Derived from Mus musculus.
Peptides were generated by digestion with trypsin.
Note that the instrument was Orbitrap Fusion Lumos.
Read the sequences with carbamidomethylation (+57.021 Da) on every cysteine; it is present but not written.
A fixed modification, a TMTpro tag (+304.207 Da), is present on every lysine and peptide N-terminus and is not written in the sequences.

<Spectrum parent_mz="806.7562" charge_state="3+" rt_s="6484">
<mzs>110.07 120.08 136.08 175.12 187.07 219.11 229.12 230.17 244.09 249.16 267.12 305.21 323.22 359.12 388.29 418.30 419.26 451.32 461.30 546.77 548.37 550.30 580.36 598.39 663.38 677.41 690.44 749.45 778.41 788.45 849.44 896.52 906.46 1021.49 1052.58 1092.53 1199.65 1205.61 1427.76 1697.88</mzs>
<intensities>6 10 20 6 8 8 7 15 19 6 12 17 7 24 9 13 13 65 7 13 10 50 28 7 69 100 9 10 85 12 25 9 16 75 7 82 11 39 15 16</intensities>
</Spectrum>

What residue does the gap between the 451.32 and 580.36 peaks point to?
The match is glutamate (E): gap 129.04, residue mass 129.04.

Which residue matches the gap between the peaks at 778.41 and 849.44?
The separation is 71.03, consistent with alanine (A) at residue mass 71.04.

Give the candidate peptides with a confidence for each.
NMIDAGDALIYMEPEK
Match confidence: 99%
Lower-ranked matches: none

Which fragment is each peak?
451.32 y1, 580.36 y2, 677.41 y3, 419.26 b1, 550.30 b2, 663.38 b3, 778.41 b4, 849.44 b5, 906.46 b6, 1021.49 b7, 1092.53 b8, 1205.61 b9, 788.45 y4-H2O, 187.07 internal DA, 229.12 internal ID, 244.09 internal DAG, 359.12 internal DAGD, 136.08 imm. Y, 305.21 intact tag